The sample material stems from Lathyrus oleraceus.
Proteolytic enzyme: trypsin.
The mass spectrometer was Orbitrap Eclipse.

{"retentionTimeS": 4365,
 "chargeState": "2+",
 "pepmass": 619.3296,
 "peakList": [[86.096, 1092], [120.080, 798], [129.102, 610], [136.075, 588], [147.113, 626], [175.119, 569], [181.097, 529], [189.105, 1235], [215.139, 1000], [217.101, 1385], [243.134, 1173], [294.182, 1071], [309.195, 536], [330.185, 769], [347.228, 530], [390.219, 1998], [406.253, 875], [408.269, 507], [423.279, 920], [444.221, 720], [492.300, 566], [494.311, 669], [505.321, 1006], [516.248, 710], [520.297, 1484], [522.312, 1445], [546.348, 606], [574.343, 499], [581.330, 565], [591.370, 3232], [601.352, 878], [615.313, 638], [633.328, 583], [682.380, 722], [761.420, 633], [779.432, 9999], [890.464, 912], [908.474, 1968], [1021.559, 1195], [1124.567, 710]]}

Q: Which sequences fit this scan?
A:
1. LCLEPTSFTVK [99%]

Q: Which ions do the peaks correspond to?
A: 147.113 -> y1 +K, 347.228 -> y3 +TV, 581.330 -> y5 +SF, 682.380 -> y6 +T, 779.432 -> y7 +P, 390.219 -> y7^2, 908.474 -> y8 +E, 1021.559 -> y9 +L, 1124.567 -> y10 +C, 217.101 -> b2 +LC, 330.185 -> b3 +L, 129.102 -> y1-H2O, 761.420 -> y7-H2O, 890.464 -> y8-H2O, 189.105 -> a2, 215.139 -> internal LE-CO, 243.134 -> internal LE, 633.328 -> internal PTSFTV, 86.096 -> immonium L/I, 120.080 -> immonium F